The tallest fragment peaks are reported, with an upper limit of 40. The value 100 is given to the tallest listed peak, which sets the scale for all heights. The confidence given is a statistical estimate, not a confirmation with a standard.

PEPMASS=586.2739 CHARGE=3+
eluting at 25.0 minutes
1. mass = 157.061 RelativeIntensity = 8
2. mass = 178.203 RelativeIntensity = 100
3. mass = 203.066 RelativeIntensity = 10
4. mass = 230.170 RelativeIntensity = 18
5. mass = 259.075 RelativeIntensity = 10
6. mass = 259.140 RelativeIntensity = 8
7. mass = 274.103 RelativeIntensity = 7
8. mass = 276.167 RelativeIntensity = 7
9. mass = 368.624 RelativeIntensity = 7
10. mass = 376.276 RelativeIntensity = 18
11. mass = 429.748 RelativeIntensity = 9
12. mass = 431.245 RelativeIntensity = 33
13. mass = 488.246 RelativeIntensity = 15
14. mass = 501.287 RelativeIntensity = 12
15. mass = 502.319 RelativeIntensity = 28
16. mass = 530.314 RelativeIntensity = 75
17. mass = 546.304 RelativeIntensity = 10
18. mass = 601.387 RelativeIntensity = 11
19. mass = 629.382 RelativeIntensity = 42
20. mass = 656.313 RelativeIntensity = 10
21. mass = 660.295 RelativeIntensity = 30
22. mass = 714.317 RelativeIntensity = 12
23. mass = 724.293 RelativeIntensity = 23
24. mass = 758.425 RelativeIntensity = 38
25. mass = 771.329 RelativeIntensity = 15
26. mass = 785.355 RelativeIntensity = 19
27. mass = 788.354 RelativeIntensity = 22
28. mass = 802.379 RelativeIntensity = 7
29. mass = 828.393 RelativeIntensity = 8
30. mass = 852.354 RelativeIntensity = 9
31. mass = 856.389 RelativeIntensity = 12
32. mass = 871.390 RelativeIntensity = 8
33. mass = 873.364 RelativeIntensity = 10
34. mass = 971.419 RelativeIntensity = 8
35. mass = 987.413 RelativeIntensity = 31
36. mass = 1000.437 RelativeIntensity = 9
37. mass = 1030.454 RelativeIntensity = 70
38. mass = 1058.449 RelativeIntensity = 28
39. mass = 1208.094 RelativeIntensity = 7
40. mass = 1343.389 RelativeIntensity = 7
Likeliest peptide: [+229.1629]-GGSVVEM[+15.9949]QGDEM[+15.9949]TR, 0.99
PTMs: a TMT 6/10/11-plex tag on the N-terminus, oxidation on M7 and oxidation on M12 | Calculated monoisotopic mass: 1755.7970 Da | Mass error: +1.6 ppm | Intensity explained: 44% | Bonds covered: 7 of 13 | Protein's organism: Mus musculus | Precursor neutral mass: 1755.800 Da
Peak assignments:
1. mass = 157.061 RelativeIntensity = 8 label = ?
2. mass = 178.203 RelativeIntensity = 100 label = ?
3. mass = 203.066 RelativeIntensity = 10 label = ?
4. mass = 230.170 RelativeIntensity = 18 label = whole tag
5. mass = 259.075 RelativeIntensity = 10 label = ?
6. mass = 259.140 RelativeIntensity = 8 label = y2-NH3
7. mass = 274.103 RelativeIntensity = 7 label = ?
8. mass = 276.167 RelativeIntensity = 7 label = y2
9. mass = 368.624 RelativeIntensity = 7 label = ?
10. mass = 376.276 RelativeIntensity = 18 label = ?
11. mass = 429.748 RelativeIntensity = 9 label = ?
12. mass = 431.245 RelativeIntensity = 33 label = b3
13. mass = 488.246 RelativeIntensity = 15 label = y4-CH4SO
14. mass = 501.287 RelativeIntensity = 12 label = ?
15. mass = 502.319 RelativeIntensity = 28 label = a4
16. mass = 530.314 RelativeIntensity = 75 label = b4
17. mass = 546.304 RelativeIntensity = 10 label = ?
18. mass = 601.387 RelativeIntensity = 11 label = a5
19. mass = 629.382 RelativeIntensity = 42 label = b5
20. mass = 656.313 RelativeIntensity = 10 label = ?
21. mass = 660.295 RelativeIntensity = 30 label = y6-CH4SO
22. mass = 714.317 RelativeIntensity = 12 label = ?
23. mass = 724.293 RelativeIntensity = 23 label = y6
24. mass = 758.425 RelativeIntensity = 38 label = b6
25. mass = 771.329 RelativeIntensity = 15 label = ?
26. mass = 785.355 RelativeIntensity = 19 label = ?
27. mass = 788.354 RelativeIntensity = 22 label = y7-CH4SO
28. mass = 802.379 RelativeIntensity = 7 label = ?
29. mass = 828.393 RelativeIntensity = 8 label = ?
30. mass = 852.354 RelativeIntensity = 9 label = y7
31. mass = 856.389 RelativeIntensity = 12 label = ?
32. mass = 871.390 RelativeIntensity = 8 label = ?
33. mass = 873.364 RelativeIntensity = 10 label = ?
34. mass = 971.419 RelativeIntensity = 8 label = ?
35. mass = 987.413 RelativeIntensity = 31 label = ?
36. mass = 1000.437 RelativeIntensity = 9 label = ?
37. mass = 1030.454 RelativeIntensity = 70 label = ?
38. mass = 1058.449 RelativeIntensity = 28 label = ?
39. mass = 1208.094 RelativeIntensity = 7 label = ?
40. mass = 1343.389 RelativeIntensity = 7 label = ?

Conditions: Source species: Mus musculus. Digestion enzyme: trypsin. Instrument = Orbitrap Fusion Lumos; fragmentation = HCD.